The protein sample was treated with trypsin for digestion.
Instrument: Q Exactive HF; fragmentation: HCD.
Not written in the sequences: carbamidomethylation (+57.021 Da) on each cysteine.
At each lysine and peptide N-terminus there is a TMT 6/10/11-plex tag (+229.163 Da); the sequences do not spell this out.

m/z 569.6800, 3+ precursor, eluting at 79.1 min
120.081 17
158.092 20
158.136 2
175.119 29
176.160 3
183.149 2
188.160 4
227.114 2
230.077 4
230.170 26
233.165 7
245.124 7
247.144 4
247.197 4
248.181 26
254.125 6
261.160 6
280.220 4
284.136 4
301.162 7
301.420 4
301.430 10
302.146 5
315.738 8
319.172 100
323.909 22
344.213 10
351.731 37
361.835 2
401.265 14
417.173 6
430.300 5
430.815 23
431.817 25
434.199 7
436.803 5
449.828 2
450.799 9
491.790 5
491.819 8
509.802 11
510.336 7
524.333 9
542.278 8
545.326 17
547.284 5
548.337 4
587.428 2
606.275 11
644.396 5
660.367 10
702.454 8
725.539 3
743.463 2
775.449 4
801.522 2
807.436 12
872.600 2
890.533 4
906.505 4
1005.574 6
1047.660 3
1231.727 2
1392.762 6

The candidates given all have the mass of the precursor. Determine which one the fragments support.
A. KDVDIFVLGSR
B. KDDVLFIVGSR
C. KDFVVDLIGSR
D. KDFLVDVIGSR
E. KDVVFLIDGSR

E

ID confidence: 99%
Annotation: immonium F (120.081); y1-NH3 (158.092); y1 (175.119); cleaved tag (230.170); int FL-CO (233.165); y2-NH3 (245.124); int VF (247.144); int FL (261.160); y3-H2O (301.162); y3-NH3 (302.146); y3 (319.172); b2 2+ (351.731); b3 2+ (401.265); y4-NH3 (417.173); y4 (434.199); b4 2+ (450.799); b5 2+ (524.333); y5 (547.284); b1 (587.428); y6 (660.367); b2 (702.454); b3 (801.522); y7 (807.436); y8 (906.505); y9 (1005.574); b5 (1047.660)